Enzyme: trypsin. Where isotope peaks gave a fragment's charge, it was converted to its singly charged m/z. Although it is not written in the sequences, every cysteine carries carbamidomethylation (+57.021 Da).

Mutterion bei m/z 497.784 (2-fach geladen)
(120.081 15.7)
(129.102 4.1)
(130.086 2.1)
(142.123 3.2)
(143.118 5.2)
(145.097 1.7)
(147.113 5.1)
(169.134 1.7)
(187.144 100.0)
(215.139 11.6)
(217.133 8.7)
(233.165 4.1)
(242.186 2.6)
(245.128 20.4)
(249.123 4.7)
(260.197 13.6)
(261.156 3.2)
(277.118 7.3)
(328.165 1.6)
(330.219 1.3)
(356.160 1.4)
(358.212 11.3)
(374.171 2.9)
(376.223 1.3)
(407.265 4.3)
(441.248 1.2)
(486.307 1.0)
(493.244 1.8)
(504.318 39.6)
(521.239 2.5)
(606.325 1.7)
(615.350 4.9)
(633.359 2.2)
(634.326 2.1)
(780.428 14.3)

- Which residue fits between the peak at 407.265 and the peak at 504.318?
  Gap of 97.053 observed, consistent with residue mass 97.053 for proline (P).

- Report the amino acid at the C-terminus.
  Lysine [K].

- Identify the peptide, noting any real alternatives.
  TLFEPFLK (0.99)

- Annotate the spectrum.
  120.08 -> immonium F; 129.10 -> y1-H2O; 130.09 -> y1-NH3; 147.11 -> y1; 187.14 -> a2; 215.14 -> b2; 217.13 -> internal PF-CO; 242.19 -> y2-H2O; 245.13 -> internal PF; 249.12 -> internal FE-CO; 260.20 -> y2; 277.12 -> internal FE; 356.16 -> internal FEP-H2O; 358.21 -> internal PFL; 374.17 -> internal FEP; 407.27 -> y3; 486.31 -> y4-H2O; 504.32 -> y4; 521.24 -> internal FEPF; 615.35 -> y5-H2O; 633.36 -> y5; 780.43 -> y6

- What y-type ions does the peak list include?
  y1, y2, y3, y4, y5 and y6.

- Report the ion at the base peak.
  For m/z 187.144, the assignment is a2: the first 2 residues (TL), charge 1+, minus CO.